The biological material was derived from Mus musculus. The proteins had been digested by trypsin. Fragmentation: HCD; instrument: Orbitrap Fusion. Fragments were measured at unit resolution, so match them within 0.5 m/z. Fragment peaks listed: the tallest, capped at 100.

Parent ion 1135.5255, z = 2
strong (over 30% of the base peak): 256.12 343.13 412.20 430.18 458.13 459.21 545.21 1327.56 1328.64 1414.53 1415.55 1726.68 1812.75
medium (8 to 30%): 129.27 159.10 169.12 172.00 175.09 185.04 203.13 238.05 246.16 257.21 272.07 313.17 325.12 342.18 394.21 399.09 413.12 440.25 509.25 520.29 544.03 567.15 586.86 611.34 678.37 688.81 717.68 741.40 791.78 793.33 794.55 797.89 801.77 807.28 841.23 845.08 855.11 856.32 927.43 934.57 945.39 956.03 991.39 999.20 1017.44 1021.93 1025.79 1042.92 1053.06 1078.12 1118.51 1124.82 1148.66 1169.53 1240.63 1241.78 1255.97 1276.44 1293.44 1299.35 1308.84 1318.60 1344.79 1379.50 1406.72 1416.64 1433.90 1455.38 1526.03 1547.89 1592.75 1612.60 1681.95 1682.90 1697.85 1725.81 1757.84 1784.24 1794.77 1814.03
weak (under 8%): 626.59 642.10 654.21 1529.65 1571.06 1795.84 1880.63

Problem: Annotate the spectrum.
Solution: y5 at 458.13, y6 at 545.21, b14 at 1414.53, b18 at 1812.75, y5 isotope at 459.21, b14 isotope at 1415.55, y4-H2O at 343.13, b13 at 1327.56, y9 at 856.32, b11 at 1169.53, b17 at 1725.81, y3-H2O at 272.07, b3 at 246.16, y2-H2O at 185.04, b8-H2O at 793.33, y2 at 203.13, b18-H2O at 1794.77, b16 at 1612.60, b22 2+ at 1078.12, b2 at 159.10, y16-NH3 at 1529.65

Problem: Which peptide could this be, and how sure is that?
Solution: TGSLSDYSRSDASSPTISPASSP (0.99)

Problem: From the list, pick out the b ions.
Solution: b2, b3, b11, b13, b14, b16, b17, b18 and b22.

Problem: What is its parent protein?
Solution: Krueppel-like factor 13 (Klf13, Q9JJZ6), residues 267 to 289.

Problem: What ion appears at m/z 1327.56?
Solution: m/z 1327.56: b13, the first 13 residues (TGSLSDYSRSDAS), charge 1+.